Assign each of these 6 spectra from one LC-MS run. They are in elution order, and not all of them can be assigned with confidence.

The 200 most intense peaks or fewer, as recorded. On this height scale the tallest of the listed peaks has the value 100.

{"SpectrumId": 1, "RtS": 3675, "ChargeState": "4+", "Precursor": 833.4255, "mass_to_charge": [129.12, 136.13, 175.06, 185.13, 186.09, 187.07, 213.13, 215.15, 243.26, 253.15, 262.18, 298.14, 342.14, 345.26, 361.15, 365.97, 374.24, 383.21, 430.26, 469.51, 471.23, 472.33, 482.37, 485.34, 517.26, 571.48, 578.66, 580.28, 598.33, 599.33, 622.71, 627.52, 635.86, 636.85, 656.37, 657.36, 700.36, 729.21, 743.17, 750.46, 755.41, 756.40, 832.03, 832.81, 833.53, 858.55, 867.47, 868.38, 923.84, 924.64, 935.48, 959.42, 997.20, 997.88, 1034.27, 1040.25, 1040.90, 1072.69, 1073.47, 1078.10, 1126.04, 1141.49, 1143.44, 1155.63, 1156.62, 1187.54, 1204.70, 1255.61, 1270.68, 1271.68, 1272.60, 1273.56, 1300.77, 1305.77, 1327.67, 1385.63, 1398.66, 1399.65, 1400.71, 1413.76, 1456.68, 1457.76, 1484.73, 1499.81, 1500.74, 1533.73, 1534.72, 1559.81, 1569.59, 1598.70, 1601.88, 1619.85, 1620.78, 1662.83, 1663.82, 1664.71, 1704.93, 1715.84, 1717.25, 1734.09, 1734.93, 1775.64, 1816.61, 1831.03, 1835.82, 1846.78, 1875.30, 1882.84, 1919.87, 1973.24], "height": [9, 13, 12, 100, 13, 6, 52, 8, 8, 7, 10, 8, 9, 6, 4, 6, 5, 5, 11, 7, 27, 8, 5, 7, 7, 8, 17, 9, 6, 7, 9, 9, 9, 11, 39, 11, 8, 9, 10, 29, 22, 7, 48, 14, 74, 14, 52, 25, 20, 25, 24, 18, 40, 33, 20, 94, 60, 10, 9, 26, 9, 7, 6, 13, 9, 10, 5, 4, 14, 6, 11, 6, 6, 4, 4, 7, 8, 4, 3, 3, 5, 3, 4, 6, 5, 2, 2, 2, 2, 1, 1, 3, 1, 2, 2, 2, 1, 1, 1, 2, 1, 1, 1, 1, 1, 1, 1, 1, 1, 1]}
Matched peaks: a2+ 185.13, y29+++ 1040.25, y16++ 867.47, b2+ 213.13, y28+++ 997.20, y6+ 656.37, y14++ 750.46, y4+ 471.23, y30+++ 1078.10, y26+++ 935.48, y7+ 755.41, y17++ 923.84, y16+++ or y11++ 578.66, y12+ 1270.68, y16-H2O++ 858.55, imm Y 136.13, y11+ 1155.63, y1+ 175.06, y20++ 1072.69, b14++ or y21-H2O+++ 743.17, b11+ 1187.54, b3+ 342.14, y12++ 635.86, y11+ iso1 1156.62, y13+ 1398.66, y4+ iso1 472.33, y7+ iso1 756.40, y5+ 599.33, y9++ 485.34, y12+ iso1 1271.68, y14+ 1499.81, y14+ iso1 1500.74, a14+ 1456.68, y3+ 374.24, b14+ 1484.73, y13+ iso1 1399.65, y15+ iso1 1663.82, y29++ 1559.81, y15+ 1662.83
Best match: VLEN[Deamidated]AEGDRTTPSIIAYTQDGETLVGQPAKR (highly likely)
Modifications: deamidation on N4
Theoretical neutral mass: 3329.6739 Da
Residues whose order the peaks leave open: N4-A5, E6-T11, P12-I14, G21-E22, T23-L24, A29-K30

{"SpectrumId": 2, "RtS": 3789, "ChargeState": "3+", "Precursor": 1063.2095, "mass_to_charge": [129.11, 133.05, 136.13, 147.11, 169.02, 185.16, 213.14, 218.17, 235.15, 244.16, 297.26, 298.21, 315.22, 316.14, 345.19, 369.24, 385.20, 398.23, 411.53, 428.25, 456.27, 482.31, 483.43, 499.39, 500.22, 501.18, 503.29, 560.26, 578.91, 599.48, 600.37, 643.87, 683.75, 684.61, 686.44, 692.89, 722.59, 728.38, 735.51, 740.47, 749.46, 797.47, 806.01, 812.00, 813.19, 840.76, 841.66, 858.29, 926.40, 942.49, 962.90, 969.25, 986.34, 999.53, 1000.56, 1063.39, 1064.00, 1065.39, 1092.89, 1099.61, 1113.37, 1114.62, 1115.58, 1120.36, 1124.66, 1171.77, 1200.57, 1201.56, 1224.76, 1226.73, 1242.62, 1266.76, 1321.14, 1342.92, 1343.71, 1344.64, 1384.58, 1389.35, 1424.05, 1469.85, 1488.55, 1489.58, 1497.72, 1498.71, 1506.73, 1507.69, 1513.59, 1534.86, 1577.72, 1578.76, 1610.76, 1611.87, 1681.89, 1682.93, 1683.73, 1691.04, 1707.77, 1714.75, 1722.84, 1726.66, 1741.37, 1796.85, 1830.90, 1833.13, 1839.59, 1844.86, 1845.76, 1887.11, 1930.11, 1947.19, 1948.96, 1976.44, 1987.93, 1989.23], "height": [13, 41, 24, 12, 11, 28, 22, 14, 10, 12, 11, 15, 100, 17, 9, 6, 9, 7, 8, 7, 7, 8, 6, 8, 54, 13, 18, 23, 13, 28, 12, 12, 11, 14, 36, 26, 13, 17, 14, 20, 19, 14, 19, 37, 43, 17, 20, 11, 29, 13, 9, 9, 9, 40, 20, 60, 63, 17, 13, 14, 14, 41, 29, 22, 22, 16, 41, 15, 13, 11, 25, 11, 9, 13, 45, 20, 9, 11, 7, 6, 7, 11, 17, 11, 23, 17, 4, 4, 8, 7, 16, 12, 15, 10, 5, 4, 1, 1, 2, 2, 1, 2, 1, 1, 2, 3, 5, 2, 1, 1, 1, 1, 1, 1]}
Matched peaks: none
Best match: unknown

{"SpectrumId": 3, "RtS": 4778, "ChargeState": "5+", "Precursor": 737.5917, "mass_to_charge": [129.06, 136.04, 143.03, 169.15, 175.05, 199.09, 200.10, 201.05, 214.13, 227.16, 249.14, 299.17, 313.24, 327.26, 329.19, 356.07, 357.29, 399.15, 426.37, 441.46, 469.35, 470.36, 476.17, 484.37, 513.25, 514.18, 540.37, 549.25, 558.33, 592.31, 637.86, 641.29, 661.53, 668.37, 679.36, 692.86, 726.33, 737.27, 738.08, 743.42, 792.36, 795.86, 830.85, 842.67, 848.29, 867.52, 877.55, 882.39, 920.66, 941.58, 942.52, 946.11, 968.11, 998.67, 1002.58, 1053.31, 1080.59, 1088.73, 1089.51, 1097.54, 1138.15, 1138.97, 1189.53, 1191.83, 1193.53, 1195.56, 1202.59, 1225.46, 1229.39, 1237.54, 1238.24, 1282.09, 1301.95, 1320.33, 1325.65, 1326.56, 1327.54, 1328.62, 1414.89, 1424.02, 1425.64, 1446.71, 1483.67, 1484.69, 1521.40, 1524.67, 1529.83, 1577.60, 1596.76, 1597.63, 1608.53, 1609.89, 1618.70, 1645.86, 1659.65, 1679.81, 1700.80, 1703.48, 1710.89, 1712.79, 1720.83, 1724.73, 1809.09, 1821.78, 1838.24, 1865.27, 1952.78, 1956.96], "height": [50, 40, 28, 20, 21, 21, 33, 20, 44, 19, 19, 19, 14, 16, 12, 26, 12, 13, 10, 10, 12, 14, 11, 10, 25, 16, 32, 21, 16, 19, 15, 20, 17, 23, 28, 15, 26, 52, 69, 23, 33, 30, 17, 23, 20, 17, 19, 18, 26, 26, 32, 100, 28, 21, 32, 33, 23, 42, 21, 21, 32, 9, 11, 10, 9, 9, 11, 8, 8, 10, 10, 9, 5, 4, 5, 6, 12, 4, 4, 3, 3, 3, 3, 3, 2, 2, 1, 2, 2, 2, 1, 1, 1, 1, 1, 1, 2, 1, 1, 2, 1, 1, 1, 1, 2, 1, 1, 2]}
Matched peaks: y18++ 946.11, y1-H2O+ 129.06, y21++ 1088.73, y20++ 1053.31, y7+ 792.36, y22++ 1138.15, y19++ 1002.58, b5+ 540.37, y6+ 679.36, y21+++ 726.33, b10-NH3+ 1080.59, b2-NH3+ 199.09, b10+ 1097.54, b10++ 549.25, b6+ 641.29, y5+ 592.31, b3-NH3+ 327.26, y11+ 1189.53, y23++ 1202.59, y24++ 1237.54, b4+ 441.46
Best match: QSKPVTTPEEIAQVATISANGDKD[Methyl]IGNIISDAMKK (about even); QSKPVTTPEEIAQVATISANGD[Methyl]KDIGNIISDAMKK (less likely); QSKPVTTPEEIAQVATISANGDK[Methyl]DIGNIISDAMKK (less likely)

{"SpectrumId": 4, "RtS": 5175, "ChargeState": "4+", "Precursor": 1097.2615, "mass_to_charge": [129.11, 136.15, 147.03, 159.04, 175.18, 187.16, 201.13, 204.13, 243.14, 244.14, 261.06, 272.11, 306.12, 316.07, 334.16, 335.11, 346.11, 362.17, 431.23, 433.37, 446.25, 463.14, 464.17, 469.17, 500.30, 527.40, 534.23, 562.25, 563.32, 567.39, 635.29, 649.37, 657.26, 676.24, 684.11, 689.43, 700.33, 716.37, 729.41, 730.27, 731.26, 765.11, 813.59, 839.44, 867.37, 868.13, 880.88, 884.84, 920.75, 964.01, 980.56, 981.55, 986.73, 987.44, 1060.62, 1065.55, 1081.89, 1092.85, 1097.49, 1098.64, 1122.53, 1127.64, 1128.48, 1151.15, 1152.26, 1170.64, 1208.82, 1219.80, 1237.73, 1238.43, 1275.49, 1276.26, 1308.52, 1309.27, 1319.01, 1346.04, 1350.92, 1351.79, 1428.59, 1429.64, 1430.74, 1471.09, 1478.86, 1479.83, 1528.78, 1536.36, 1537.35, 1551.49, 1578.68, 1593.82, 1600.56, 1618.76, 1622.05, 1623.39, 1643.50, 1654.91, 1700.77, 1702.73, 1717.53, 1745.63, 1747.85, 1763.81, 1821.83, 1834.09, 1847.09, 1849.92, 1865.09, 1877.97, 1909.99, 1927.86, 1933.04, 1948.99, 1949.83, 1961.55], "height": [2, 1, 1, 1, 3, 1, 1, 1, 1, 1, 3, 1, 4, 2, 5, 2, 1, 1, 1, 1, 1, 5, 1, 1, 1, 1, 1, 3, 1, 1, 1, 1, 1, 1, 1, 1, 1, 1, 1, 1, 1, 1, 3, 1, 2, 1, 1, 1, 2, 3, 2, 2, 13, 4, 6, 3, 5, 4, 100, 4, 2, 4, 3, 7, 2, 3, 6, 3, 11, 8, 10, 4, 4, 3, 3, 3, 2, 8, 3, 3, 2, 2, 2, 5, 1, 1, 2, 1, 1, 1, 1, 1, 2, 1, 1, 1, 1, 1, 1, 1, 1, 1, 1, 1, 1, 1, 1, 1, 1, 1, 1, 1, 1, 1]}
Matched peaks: y27+++ 986.73, y34+++ 1237.73, y35+++ or b33+++ 1275.49, y24++ 1351.79, y21++ 1151.15, y33+++ 1208.82, b3+ 463.14, b2+ 334.16, y30+++ 1081.89, precursor-H2O++++ 1092.85, y36+++ 1308.52, a2+ 306.12, y17++ 964.01, y22++ 1219.80, b12+ 1428.59, y3+ 261.06, y22+++ 813.59, b12+ iso1 1429.64, y25+++ 920.75, y20++ 1122.53, b24++ 1350.92, y1-H2O+ 129.11, b2-H2O+ 316.07, y30++ 1622.05, y2-NH3+ 187.16, y1+ 147.03, y13++ 729.41, imm Y 136.15, b3+ iso1 464.17, y8+ 839.44, y2+ 204.13, y4+ 362.17, imm W 159.04, y3-H2O+ 243.14, a4+ 534.23, y5+ 433.37, y7+ 676.24
Best match: FWEVISDEHGIDPTGTYHGDSDLQLDRISVYYNEATGGK as its M+1 isotope (more likely than not); FWEVISDEHGIDPTGTYHGDSDLQ[Deamidated]LDRISVYYNEATGGK (less likely)

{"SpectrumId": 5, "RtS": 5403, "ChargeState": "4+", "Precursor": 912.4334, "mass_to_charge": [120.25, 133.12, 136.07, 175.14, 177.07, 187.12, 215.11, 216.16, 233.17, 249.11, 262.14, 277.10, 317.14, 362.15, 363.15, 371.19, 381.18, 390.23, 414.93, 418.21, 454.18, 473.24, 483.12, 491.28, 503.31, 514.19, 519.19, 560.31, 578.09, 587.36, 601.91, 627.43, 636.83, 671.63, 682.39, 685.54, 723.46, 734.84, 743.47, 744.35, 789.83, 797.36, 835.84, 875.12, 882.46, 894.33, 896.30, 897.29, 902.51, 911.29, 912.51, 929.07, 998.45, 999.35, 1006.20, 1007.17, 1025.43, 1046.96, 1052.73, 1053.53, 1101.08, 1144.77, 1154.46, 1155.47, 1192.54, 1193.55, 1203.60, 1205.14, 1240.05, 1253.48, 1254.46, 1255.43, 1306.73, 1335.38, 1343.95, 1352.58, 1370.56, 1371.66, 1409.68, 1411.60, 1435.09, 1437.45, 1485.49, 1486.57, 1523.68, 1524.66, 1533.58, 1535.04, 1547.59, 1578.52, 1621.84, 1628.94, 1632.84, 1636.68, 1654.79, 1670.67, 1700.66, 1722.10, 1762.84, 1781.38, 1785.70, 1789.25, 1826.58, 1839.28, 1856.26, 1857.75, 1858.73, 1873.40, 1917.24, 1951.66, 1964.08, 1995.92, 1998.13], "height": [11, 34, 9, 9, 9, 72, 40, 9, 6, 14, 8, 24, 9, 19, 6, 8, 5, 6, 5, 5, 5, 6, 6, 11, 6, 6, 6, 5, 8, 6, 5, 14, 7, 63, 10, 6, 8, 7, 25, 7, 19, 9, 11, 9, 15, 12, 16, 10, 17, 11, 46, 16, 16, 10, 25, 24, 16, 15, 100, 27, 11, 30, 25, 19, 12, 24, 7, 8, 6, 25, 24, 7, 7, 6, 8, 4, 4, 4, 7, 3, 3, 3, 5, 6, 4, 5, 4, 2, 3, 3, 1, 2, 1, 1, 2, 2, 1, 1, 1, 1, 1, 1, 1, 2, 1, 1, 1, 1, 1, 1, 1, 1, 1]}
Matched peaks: y28+++ 1052.73, a2+ 187.12, b2+ 215.11, y30+++ 1144.77, y9+ 1154.46, y10+ 1253.48, y10+ iso1 1254.46, y9+ iso1 1155.47, b3+ 362.15, y7+ 896.30, y8+ 1025.43, y16++ 929.07, y10++ 627.43, y14++ 835.84, b4+ 491.28, y5+ 682.39, y7+ iso1 897.29, imm Y 136.07, y1+ 175.14, y6+ 797.36, y2+ 262.14, y12+ 1409.68, b4-H2O+ 473.24, y3+ 390.23, y4+ 519.19, b3+ iso1 363.15, a5+ 560.31, y13+ iso1 1524.66, y24++ 1371.66, y13+ 1523.68, y11+ 1352.58
Best match: TLFEPGEMVRVN[Deamidated]DGPFADFNGVVEEVDYEKSR (about even); TLFEPGEMVRVNDGPFADFNGVVEEVDYEKSR as its M+1 isotope (less likely); TLFEPGEMVRVNDGPFADFN[Deamidated]GVVEEVDYEKSR (less likely)

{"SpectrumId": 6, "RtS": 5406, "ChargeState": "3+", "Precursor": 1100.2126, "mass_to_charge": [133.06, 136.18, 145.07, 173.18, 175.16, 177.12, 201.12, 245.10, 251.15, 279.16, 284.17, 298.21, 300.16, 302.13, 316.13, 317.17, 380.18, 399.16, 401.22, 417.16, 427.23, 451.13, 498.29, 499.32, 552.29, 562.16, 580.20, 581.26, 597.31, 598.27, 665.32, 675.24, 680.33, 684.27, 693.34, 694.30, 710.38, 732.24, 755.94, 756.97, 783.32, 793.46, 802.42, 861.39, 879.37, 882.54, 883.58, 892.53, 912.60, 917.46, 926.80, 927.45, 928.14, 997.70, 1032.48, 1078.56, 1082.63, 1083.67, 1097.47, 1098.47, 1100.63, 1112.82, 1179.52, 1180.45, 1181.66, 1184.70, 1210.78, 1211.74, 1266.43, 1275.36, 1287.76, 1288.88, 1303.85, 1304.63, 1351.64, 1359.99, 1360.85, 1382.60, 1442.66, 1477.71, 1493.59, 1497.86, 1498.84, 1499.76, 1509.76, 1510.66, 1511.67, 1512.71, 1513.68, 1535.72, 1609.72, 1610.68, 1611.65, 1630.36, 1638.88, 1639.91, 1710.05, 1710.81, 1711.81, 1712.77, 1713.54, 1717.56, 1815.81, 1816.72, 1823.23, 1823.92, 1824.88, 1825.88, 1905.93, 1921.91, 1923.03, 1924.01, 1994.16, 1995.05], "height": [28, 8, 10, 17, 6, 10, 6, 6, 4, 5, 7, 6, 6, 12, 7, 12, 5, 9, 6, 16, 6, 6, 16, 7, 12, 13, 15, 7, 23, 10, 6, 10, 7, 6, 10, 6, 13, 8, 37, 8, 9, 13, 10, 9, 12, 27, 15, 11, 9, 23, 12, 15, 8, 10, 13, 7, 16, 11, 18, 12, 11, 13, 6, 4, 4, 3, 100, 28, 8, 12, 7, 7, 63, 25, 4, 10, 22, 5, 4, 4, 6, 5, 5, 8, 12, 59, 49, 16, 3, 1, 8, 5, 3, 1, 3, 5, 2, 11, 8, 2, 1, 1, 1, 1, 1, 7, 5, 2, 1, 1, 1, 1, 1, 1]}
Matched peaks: y22++ 1210.78, y24++ 1303.85, y13+ 1510.66, y13+ iso1 1511.67, y13++ 755.94, y8+ 917.46, b2+ 173.18, b4+ 417.16, b5+ 580.20, b5-H2O+ 562.16, y20++ 1112.82, y9+ 1032.48, b8+ 879.37, y23++ 1275.36, y15+ 1710.81, y25++ 1359.99, a2+ 145.07, b6-H2O+ 675.24, b6+ 693.34, y7+ 802.42, y18++ 997.70, b4-H2O+ 399.16, b8-H2O+ 861.39, y16++ 912.60, y15+ iso1 1711.81, y14+ 1609.72, imm Y 136.18, b7-H2O+ 732.24, b5+ iso1 581.26, y16+ 1823.92, b3-H2O+ 284.17, y10+ 1179.52, y13-NH3+ 1493.59, y14+ iso1 1610.68, y16+ iso1 1824.88, y10+ iso1 1180.45, y17+ 1923.03
Best match: TAEDYLGEPVTEAVITVPAYFN[Deamidated]DAQRQATK (almost certain)
Modifications: deamidation on N22
Theoretical neutral mass: 3297.6041 Da
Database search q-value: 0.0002
Residues whose order the peaks leave open: T1-A2, E3-D4, P9-V10, T11-E12, P18-Y20, A24-K30

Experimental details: The enzyme used for digestion was trypsin. MS/MS on Orbitrap Fusion, fragmentation by HCD. Expect fragment mass errors of up to 0.5 m/z.